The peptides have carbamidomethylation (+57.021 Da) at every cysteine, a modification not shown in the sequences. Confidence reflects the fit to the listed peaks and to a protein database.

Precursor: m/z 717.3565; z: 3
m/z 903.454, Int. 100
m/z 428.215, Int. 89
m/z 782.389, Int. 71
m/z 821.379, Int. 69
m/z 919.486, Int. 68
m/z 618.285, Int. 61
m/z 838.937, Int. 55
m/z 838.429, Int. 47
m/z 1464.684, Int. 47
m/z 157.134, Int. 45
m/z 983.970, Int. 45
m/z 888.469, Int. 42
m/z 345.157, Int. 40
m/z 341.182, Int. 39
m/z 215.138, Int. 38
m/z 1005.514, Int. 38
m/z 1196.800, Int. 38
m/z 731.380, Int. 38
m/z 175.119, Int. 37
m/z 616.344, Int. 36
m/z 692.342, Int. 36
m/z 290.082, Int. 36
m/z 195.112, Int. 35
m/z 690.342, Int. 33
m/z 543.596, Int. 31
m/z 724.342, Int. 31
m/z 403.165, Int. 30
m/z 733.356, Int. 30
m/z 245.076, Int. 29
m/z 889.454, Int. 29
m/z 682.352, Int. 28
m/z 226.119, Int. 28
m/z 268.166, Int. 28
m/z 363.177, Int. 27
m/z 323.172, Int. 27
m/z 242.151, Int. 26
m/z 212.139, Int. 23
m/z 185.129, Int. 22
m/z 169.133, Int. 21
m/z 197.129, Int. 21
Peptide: IACELVDEGMITKEEAVSR
P(correct): 90%
Precursor mass error: +3.8 ppm
Explained intensity: 33%
Protein: Pyruvate, phosphate dikinase (ppdK, B0MAG9)
Neutral mass: 2149.048 Da
Order not fixed by the main ion series: I1-A2, V6-I11, T12-K13, E14-S18
Peak assignments: a(2) 157.134 | y(1) 175.119 | b(2) 185.129 | b(3) 345.157 | int. CEL 403.165 | y(6) 690.342 | y(13)-NH3²⁺ 724.342 | y(14)²⁺ 782.389 | y(15)²⁺ 838.937 | y(16)²⁺ 903.454 | y(8) 919.486

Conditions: Species listed for the study: Anaerostipes caccae and Pseudoramibacter alactolyticus. Sample details: material: cells; time: mid-exponential phase. Digestion was done with trypsin. Fragmentation by HCD; spectra measured on Q Exactive.